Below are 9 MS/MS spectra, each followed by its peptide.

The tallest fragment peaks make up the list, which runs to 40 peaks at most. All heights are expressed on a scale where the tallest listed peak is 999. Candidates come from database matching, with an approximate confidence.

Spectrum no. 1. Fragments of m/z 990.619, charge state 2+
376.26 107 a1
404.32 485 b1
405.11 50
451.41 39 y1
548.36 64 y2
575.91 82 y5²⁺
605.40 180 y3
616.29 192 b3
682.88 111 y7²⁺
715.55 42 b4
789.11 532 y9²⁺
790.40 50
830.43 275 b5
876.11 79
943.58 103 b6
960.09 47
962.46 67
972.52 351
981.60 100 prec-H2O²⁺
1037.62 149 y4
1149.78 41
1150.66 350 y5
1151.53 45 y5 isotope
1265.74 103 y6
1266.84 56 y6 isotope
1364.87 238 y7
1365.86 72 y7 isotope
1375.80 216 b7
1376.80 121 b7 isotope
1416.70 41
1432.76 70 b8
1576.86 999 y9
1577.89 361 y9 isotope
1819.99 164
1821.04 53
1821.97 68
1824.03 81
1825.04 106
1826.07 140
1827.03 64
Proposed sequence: [TMTpro]-VPDVDIK[TMTpro]GPK[TMTpro]
Confidence in the match: 0.99

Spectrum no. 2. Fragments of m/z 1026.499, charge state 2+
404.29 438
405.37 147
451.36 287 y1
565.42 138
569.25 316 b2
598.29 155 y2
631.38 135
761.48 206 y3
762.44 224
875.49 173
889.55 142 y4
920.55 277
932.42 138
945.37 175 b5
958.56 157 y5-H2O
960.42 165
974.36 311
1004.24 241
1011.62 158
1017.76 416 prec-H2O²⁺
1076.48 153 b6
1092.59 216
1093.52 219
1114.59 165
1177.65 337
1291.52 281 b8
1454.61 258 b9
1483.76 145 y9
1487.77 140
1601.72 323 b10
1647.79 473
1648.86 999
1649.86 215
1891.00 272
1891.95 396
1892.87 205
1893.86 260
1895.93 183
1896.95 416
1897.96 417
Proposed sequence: [TMTpro]-C[Methylthio]DFTQMSQYFK[TMTpro]
Confidence in the match: 0.99

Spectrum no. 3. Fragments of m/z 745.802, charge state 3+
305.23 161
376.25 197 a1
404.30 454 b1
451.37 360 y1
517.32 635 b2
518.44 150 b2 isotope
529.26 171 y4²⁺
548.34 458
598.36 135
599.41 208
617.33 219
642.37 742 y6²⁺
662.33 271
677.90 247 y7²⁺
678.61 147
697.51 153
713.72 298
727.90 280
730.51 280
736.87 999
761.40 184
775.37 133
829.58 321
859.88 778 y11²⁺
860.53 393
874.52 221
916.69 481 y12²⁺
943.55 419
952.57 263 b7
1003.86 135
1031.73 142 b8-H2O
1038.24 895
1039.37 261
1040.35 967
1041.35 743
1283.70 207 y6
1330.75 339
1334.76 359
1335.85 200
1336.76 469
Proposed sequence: [TMTpro]-VLPGPIAPESSK[TMTpro]K[TMTpro]
Confidence in the match: 0.99

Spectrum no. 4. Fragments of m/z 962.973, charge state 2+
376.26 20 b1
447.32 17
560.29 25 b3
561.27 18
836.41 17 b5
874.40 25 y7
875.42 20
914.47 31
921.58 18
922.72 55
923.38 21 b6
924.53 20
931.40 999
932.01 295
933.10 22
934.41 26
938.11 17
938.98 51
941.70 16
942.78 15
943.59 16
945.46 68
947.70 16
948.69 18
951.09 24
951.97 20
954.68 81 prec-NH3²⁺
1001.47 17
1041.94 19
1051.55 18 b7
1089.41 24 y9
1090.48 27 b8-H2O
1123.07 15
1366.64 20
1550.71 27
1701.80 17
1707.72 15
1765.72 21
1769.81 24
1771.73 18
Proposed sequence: [TMTpro]-AALM[Oxidation]ESQGQQQEER
Confidence in the match: 0.90

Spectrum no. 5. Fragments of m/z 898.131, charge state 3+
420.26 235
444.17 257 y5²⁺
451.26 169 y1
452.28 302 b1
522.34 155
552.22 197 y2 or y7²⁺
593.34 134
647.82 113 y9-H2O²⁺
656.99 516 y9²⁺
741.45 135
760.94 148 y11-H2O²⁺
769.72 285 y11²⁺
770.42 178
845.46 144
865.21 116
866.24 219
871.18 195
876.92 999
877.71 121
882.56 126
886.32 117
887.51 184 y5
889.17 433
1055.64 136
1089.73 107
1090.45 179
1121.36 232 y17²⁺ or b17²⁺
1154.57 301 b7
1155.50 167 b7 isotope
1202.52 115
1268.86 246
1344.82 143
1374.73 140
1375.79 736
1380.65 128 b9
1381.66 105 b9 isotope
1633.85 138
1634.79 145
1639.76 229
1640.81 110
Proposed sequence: [TMTpro]-M[Oxidation]PC[Methylthio]QSLQPEPINTPTHTK[TMTpro]
Confidence in the match: 0.90

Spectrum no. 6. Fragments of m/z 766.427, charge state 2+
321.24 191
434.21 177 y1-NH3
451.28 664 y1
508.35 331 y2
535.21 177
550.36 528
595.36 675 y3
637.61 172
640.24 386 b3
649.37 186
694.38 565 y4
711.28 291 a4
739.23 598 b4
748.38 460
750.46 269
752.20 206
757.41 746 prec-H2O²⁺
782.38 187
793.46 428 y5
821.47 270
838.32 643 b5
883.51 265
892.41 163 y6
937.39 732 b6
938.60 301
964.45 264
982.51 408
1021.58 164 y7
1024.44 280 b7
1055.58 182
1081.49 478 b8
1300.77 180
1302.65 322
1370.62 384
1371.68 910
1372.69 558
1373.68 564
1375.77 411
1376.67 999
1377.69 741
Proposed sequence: [TMTpro]-GC[Methylthio]EVVVSGK[TMTpro]
Confidence in the match: 0.99

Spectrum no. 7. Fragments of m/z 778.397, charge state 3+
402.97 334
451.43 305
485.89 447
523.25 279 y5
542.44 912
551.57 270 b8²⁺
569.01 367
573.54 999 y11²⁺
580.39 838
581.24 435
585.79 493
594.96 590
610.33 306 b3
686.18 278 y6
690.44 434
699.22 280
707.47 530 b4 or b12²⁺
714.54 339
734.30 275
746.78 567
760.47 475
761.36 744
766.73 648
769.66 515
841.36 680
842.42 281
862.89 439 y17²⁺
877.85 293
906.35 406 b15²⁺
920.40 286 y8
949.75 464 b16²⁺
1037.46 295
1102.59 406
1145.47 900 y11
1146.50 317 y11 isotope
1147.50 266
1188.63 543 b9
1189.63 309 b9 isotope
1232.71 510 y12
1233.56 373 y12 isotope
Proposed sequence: [TMTpro]-TFGPPPSLSPGAFSYSSSSR
Confidence in the match: 0.90

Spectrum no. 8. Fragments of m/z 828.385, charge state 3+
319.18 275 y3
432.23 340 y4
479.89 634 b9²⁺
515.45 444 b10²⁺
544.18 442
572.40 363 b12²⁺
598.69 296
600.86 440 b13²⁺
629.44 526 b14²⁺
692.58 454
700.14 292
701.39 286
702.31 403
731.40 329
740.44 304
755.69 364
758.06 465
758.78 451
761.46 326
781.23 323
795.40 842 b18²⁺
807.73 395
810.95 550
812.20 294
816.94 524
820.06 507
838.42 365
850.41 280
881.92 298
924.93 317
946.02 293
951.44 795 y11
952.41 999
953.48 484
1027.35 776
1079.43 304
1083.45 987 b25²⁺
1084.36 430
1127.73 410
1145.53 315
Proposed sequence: [TMTpro]-HSSGGGGGGAGGGGGSMGGGGSGFISGR
Confidence in the match: 0.90

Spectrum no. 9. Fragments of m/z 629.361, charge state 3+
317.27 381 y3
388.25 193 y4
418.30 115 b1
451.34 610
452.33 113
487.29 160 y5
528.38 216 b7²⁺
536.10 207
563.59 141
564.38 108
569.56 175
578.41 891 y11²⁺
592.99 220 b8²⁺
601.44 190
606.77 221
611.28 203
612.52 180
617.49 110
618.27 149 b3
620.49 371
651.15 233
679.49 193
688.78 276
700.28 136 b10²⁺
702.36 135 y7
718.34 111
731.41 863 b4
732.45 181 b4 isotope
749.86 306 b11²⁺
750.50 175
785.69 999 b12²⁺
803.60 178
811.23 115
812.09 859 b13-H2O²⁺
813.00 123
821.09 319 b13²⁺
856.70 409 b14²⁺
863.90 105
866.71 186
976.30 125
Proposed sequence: [TMTpro]-LEALPQVESQVAAAR
Confidence in the match: 0.99

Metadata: Sample source (organism): Homo sapiens. Experimental condition: strain: neuroblastoma cell line expressing inducible ALK-BirA*; material: cells; extract: streptavidin pull-down of biotinylated proteins. The protein sample was treated with trypsin for digestion. How were the spectra acquired? On Orbitrap Fusion Lumos, using CID. Fragment tolerance: 0.5 m/z.